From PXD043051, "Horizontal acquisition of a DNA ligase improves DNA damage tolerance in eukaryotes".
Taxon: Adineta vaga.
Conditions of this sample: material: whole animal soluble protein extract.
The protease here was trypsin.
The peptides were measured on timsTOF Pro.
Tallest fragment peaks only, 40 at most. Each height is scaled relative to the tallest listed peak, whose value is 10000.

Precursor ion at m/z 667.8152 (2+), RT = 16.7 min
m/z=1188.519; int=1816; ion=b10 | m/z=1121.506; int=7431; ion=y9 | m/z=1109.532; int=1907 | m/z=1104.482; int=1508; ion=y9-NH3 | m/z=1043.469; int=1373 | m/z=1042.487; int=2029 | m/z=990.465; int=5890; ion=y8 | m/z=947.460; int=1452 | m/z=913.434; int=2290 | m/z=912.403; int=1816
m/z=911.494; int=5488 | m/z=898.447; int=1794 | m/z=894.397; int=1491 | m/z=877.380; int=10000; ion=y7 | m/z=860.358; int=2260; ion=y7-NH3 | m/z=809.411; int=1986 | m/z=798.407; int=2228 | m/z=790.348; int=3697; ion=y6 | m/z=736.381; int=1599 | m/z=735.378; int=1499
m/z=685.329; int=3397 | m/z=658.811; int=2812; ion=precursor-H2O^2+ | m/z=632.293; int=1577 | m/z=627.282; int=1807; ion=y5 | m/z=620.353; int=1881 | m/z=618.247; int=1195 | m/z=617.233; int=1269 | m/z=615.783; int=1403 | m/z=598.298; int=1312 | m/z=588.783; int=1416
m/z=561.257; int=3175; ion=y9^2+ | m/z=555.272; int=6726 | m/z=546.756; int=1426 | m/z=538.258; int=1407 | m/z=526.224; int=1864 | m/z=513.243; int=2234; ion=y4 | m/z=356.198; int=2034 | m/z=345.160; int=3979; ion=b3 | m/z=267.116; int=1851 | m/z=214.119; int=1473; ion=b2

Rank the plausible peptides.
NVMISYNHDNK (prob. 99%)
Another precursor seems to contribute: MYEDISQDHAK, charge 2, m/z 668.80; its peaks: 598.30 y5, 685.33 y6, 798.41 y7, 913.43 y8, 1042.49 y9